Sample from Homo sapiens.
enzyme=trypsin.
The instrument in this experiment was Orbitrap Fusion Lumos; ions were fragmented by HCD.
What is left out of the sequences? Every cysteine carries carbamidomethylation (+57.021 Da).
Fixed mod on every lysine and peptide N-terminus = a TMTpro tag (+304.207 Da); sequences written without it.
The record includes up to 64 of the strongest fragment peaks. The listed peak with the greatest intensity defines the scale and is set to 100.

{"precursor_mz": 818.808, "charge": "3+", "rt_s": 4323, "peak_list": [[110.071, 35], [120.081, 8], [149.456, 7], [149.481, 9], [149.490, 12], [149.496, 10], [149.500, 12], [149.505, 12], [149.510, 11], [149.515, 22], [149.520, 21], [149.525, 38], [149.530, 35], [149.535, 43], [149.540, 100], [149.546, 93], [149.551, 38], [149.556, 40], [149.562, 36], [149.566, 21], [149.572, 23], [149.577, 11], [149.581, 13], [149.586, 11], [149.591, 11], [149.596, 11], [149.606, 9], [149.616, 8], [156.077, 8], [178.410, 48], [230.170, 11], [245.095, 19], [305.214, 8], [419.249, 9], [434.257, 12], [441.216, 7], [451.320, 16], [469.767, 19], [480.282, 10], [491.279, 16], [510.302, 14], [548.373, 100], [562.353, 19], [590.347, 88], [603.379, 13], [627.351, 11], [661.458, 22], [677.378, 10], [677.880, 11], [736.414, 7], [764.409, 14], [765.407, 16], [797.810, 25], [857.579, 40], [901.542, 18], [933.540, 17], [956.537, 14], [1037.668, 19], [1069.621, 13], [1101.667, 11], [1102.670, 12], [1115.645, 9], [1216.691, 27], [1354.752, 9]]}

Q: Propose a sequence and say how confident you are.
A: EGVPPTALFHPM[+15.9949]PVLPK (prob. 0.99)

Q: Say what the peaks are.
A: 451.320 -> y1, 548.373 -> y2, 661.458 -> y3, 857.579 -> y5, 1101.667 -> y7, 434.257 -> b1, 491.279 -> b2, 590.347 -> b3, 956.537 -> b7, 1069.621 -> b8, 1216.691 -> b9, 677.378 -> b10++, 1037.668 -> y7-CH4SO, 562.353 -> a3, 441.216 -> internal-PM[+15.9949]PV, 480.282 -> internal-PPTAL, 627.351 -> internal-PPTALF, 110.071 -> Imm-H, 120.081 -> Imm-F, 305.214 -> intact tag, 677.880 -> b10++ 13C, 1102.670 -> y7 13C

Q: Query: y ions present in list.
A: y1, y2, y3, y5 and y7.

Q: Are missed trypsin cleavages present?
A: No, none.

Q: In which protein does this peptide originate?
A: RNA polymerase II subunit A C-terminal domain phosphatase (CTDP1, Q9Y5B0), residues 748 to 764.